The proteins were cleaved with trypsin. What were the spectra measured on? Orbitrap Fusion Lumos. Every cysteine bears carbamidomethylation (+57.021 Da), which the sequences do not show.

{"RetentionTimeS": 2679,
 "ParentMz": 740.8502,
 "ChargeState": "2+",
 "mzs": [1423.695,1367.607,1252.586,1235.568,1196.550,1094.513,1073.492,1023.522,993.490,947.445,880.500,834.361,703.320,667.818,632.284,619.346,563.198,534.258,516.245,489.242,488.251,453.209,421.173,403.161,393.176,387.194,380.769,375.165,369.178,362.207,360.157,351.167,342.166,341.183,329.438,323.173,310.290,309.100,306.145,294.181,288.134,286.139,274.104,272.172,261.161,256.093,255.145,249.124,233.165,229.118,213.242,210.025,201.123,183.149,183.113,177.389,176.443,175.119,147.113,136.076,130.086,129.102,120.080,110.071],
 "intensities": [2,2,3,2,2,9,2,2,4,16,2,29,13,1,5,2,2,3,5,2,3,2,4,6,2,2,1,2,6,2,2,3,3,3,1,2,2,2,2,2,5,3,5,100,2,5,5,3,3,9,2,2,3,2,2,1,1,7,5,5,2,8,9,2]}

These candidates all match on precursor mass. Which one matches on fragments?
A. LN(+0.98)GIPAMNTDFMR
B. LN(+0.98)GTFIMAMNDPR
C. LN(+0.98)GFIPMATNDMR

B, that is, LN(+0.98)GTFIMAMNDPR. Looking at matched b and y ions, we get 5 for A, 12 for B and 5 for C.

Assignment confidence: 0.99
Marked peaks:
272.172 → y2
834.361 → y7
947.445 → y8
703.320 → y6
1094.513 → b10
120.080 → immonium F
229.118 → b2
175.119 → y1
369.178 → b4-H2O
256.093 → internal-N(+0.98)GT-H2O
632.284 → y5
288.134 → internal-GTF-H2O
274.104 → internal-N(+0.98)GT
516.245 → b5-H2O
255.145 → y2-NH3
421.173 → internal-N(+0.98)GTF
286.139 → b3
201.123 → a2
249.124 → internal-TF
534.258 → b5
233.165 → internal-FI-CO
1252.586 → y11
306.145 → internal-GTF
261.161 → internal-FI
1367.607 → y12
362.207 → internal-TFI
1235.568 → y11-NH3